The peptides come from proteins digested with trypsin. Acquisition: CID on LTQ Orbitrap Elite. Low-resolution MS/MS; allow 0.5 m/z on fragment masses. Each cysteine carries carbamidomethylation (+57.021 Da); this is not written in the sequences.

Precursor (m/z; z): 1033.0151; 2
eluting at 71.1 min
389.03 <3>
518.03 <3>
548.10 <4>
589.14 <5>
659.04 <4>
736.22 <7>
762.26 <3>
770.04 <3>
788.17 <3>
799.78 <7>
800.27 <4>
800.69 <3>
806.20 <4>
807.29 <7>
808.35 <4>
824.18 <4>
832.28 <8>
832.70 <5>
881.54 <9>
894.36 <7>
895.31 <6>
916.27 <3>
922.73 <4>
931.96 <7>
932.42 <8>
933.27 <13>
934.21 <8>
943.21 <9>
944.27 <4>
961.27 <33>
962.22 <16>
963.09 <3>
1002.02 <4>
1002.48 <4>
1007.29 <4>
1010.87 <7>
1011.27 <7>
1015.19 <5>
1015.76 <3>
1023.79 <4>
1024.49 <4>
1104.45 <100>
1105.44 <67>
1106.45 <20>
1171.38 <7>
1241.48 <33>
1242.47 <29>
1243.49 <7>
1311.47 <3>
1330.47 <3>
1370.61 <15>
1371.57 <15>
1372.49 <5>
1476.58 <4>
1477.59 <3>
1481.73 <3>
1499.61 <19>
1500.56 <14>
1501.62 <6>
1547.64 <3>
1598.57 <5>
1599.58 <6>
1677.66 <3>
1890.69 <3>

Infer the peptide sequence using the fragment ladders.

Precursor m/z 1033.0151, charge 2+, neutral mass 2064.016 Da.

Beginning at water plus a proton (19.018), read the y ions from the C-terminus:
y 389.03: +370.01 = a stretch that the mass alone does not identify
y 518.03: +129.00 = E
y 589.14: +71.11 = A
y 736.22: +147.08 = F
y 807.29: +71.07 = A
y 894.36: +87.07 = S
y 1007.29: +112.93 = L/I
y 1104.45: +97.16 = P
y 1241.48: +137.03 = H
y 1370.61: +129.13 = E
y 1499.61: +129.00 = E
y 1598.57: +98.96 = V
What remains between the final y ion and the whole peptide (MH+)? 466.45 = a stretch that the mass alone does not identify

Reading from the N-terminal end, the b series starts at a proton (1.007):
b 824.18: +823.17 = a stretch that the mass alone does not identify
b 961.27: +137.09 = H
b 1171.38: +210.11 = a gap that may be L/I + P (this step gives no order)
b 1476.58: +305.20 = a stretch that the mass alone does not identify
b 1547.64: +71.06 = A
b 1890.69: +343.05 = a stretch that the mass alone does not identify
Mass difference, last b ion to MH+ minus H2O: 156.32 = R

Given the precursor mass, the b ion at 1890.69 and the y ion at 389.03 break bonds that are 213.69 apart: a gap that may be D + V, or L/I + T (this step gives no order)

Combined: <gap 466.45>VEEHPLSAFAE<gap 213.69>R. These steps give only the mass of each gap. L stands for leucine or isoleucine, which have the same mass.

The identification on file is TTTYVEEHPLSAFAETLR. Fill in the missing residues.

Gap 466.45 -> TTTY (466.206)
Gap 213.69 -> TL (214.132)
The whole peptide comes to 2064.016 Da, against 2064.016 measured.

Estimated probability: 99%
Peak labels: y3 at 389.03, y4 at 518.03, y5 at 589.14, y6 at 736.22, y7 at 807.29, y8 at 894.36, y9 at 1007.29, y10 at 1104.45, y11 at 1241.48, y12 at 1370.61, y13 at 1499.61, y14 at 1598.57, y14++ at 799.78, y15++ at 881.54, y16++ at 931.96, b7 at 824.18, b8 at 961.27, b10 at 1171.38, b13 at 1476.58, b14 at 1547.64, b17 at 1890.69, y13-H2O at 1481.73, b5-H2O at 548.10, b7-H2O at 806.20, b8-H2O at 943.21, b12-H2O at 1311.47, a8 at 933.27, y7 isotope at 808.35, b8 isotope at 962.22, y10 isotope at 1105.44, y11 isotope at 1242.47, y12 isotope at 1371.57, b13 isotope at 1477.59, y13 isotope at 1500.56, y14 isotope at 1599.58